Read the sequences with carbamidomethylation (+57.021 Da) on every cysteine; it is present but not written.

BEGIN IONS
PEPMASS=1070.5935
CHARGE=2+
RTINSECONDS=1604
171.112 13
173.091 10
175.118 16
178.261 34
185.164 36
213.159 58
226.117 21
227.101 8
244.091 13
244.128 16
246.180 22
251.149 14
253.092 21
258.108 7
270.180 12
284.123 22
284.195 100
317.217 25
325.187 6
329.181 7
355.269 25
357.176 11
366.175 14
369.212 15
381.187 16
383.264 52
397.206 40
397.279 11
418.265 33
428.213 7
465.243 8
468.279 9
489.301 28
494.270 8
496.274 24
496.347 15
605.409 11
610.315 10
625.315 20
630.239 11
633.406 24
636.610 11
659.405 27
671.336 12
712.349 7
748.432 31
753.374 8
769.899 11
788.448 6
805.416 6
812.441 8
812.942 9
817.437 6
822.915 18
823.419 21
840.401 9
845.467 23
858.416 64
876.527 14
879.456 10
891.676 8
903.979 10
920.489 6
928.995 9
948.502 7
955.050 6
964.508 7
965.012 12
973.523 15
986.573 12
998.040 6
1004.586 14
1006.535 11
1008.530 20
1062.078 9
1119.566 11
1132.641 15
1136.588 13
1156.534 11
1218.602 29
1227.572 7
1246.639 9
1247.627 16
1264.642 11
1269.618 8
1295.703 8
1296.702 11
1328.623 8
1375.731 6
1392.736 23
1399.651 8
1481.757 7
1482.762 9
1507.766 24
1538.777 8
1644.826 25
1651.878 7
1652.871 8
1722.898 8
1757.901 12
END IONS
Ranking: not identified

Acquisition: Proteins were subjected to digestion with trypsin. Acquisition: HCD on Orbitrap Fusion Lumos.